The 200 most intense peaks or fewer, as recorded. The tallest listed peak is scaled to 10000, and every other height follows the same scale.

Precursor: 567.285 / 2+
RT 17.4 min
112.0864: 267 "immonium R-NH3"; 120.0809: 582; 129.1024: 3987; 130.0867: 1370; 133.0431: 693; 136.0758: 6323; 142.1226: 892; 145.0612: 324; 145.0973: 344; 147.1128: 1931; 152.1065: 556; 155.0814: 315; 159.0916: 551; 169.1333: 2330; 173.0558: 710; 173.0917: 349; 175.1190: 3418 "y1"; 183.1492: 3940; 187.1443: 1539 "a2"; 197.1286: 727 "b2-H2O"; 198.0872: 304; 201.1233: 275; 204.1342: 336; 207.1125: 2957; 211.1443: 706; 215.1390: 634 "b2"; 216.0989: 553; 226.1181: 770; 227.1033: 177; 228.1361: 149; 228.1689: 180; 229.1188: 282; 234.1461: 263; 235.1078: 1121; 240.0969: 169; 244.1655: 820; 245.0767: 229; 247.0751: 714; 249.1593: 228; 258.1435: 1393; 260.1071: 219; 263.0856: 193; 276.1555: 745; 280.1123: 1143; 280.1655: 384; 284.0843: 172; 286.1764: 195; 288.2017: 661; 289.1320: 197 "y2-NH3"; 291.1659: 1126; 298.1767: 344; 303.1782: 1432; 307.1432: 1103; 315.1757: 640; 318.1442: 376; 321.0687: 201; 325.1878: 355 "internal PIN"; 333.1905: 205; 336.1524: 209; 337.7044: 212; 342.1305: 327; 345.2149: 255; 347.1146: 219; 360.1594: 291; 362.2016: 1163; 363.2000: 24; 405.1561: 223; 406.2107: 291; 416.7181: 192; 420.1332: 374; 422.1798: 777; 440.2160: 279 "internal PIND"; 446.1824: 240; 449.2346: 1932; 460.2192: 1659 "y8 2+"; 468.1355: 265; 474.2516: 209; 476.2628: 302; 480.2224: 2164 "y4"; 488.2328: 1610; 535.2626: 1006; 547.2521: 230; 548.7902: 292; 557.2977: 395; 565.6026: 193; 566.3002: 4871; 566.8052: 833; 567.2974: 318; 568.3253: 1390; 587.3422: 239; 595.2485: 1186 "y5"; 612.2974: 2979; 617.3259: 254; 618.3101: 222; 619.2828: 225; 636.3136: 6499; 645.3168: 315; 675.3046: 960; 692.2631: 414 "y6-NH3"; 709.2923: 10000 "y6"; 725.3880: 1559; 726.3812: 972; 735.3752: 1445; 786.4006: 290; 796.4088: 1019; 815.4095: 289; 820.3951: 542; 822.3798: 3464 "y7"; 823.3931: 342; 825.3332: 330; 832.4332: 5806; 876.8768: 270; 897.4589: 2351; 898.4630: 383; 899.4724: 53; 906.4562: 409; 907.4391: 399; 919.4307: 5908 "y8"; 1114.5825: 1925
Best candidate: LTPINDSSMR
How sure: 0.99
Modified residues: none
Calculated monoisotopic mass: 1132.5547 Da
Backbone bonds with an ion: 6 of 9
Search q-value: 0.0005
From protein: Titin (LOC551259, A0A7M7ML53)
Residues: 8763-8772
Observed mass: 1132.555 Da

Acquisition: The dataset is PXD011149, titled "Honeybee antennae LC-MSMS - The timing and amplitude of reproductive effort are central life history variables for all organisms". Taxonomy: Apis mellifera. Enzyme used for proteolysis: trypsin. Instrument used: Q Exactive.